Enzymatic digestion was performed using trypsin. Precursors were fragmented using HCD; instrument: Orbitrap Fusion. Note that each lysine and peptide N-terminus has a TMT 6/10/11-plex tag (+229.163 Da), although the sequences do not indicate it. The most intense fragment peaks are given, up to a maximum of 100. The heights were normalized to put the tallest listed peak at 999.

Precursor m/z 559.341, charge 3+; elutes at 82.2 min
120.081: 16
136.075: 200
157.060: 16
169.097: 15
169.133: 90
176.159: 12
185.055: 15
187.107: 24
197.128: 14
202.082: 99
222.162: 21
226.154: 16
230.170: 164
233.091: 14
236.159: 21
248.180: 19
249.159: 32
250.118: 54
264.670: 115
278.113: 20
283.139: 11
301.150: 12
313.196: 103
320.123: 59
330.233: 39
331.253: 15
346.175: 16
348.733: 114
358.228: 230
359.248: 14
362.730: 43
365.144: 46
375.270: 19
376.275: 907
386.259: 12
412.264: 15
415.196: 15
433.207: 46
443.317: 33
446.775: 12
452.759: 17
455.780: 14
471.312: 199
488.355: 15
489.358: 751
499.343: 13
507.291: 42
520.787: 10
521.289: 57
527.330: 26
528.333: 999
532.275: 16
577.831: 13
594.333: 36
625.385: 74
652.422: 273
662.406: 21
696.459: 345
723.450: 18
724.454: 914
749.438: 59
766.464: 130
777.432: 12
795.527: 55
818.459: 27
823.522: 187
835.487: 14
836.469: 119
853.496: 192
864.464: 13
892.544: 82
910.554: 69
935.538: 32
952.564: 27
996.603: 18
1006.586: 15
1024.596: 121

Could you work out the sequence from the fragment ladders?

A precursor at m/z 559.341 with charge 3+ means a neutral mass of 1675.001 Da.

y-ion series, C-terminus onward, starting at 19.018 (water plus a proton):
y1 376.275: +357.257 = K(+229.16)
y2 489.358: +113.083 = L/I
y3 652.422: +163.064 = Y
y4 766.464: +114.042 = N
y5 853.496: +87.032 = S
y6 952.564: +99.068 = V
Difference between MH+ and the last y ion: 723.44 = a stretch of undetermined residues

b-ion ladder, read starting at the N-terminus, from a single proton (1.007):
b1 358.228: +357.221 = Q with the terminal +229.16
b2 471.312: +113.084 = L/I
b3 528.333: +57.021 = G
b4 625.385: +97.052 = P
b5 724.454: +99.069 = V
b6 823.522: +99.068 = V
b7 910.554: +87.032 = S
b8 1024.596: +114.042 = N
Gap between the last b ion and the whole peptide (MH+, less water): 633.40 = a stretch of undetermined residues

Assigned peptide QLGPVVSNYIK, theoretical mass 1675.007 Da. The steps do not tell L from I, so the letters chosen there are not shown by the ladders.

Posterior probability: 99%
Peak annotations: y1 = 376.275, y2 = 489.358, y3 = 652.422, y4 = 766.464, y5 = 853.496, y6 = 952.564, b1 = 358.228, b2 = 471.312, b3 = 528.333, b4 = 625.385, b5 = 724.454, b6 = 823.522, b7 = 910.554, b8 = 1024.596, y1-NH3 = 359.248, y4-NH3 = 749.438, y5-H2O = 835.487, y5-NH3 = 836.469, y6-NH3 = 935.538, b7-H2O = 892.544, b8-H2O = 1006.586, a1 = 330.233, a2 = 443.317, a5 = 696.459, a6 = 795.527, a8 = 996.603, int(VS-H2O) = 169.097, int(PV-CO) = 169.133, int(VS) = 187.107, int(PV) = 197.128, int(SN) = 202.082, int(NY-CO) = 250.118, int(NY) = 278.113, int(VSN-H2O) = 283.139, int(VSN) = 301.150, int(SNY) = 365.144, immonium Y = 136.075, intact tag = 230.170